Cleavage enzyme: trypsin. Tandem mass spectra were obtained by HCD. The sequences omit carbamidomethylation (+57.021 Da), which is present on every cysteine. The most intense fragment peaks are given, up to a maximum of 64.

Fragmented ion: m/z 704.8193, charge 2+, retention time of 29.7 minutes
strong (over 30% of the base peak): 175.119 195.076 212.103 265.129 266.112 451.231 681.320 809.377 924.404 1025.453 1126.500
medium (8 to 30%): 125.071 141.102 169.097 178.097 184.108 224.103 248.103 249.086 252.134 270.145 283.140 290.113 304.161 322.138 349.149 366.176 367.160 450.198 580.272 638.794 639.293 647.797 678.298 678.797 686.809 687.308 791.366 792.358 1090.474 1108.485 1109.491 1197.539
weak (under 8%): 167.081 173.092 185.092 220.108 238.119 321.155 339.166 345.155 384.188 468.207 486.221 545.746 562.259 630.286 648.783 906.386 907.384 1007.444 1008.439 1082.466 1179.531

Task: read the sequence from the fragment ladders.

The neutral mass calculated from the precursor m/z 704.8193 and charge 2+ is 1407.624 Da.

y fragments, read from the C-terminus, starting with one water and one proton (19.018):
y1 175.119: +156.101 = R
y2 304.161: +129.042 = E
y3 451.231: +147.070 = F
y4 580.272: +129.041 = E
y5 681.320: +101.048 = T
y6 809.377: +128.057 = Q
y7 924.404: +115.027 = a gap consistent with D
y8 1025.453: +101.049 = T
y9 1126.500: +101.047 = T
y10 1197.539: +71.039 = A
MH+ exceeds the last y ion by 211.09, corresponding to a gap that fits N + P (order open)

The b ions, taken from the N-terminus, build up from a proton (1.007):
b2 212.103: +211.096 = a gap that fits N + P (order open)
b3 283.140: +71.037 = A
b4 384.188: +101.048 = T

These steps get as far as [211.096 Da]ATT[115.027 Da]QTEFER, leaving the gaps open.

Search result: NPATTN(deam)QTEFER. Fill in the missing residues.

The gap of 211.096 is NP, calculated 211.096.
The gap of 115.027 is N(deam), calculated 115.027.
Total: 1407.627 Da calculated, 1407.624 Da from the precursor.

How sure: confident, 99%
Peak annotations: internal PA-CO at 141.102, internal PA at 169.097, internal AT at 173.092, y1 at 175.119, a2 at 184.108, b2-NH3 at 195.076, b2 at 212.103, internal PAT-H2O at 252.134, b3-H2O at 265.129, b3-NH3 at 266.112, internal PAT at 270.145, b3 at 283.140, y2 at 304.161, b4-H2O at 366.176, b4-NH3 at 367.160, b4 at 384.188, y3 at 451.231, b5-NH3 at 468.207, internal PATTN(deam) at 486.221, y4-H2O at 562.259, y4 at 580.272, y11-H2O++ at 638.794, y11-H2O++ isotope at 639.293, y11++ at 647.797, y5 at 681.320, y6-H2O at 791.366, y6-NH3 at 792.358, y6 at 809.377, y7-H2O at 906.386, y7-NH3 at 907.384, y7 at 924.404, y8-H2O at 1007.444, y8-H2O isotope at 1008.439, y8 at 1025.453, y9-H2O at 1108.485, y9-H2O isotope at 1109.491, y9 at 1126.500, y10-H2O at 1179.531, y10 at 1197.539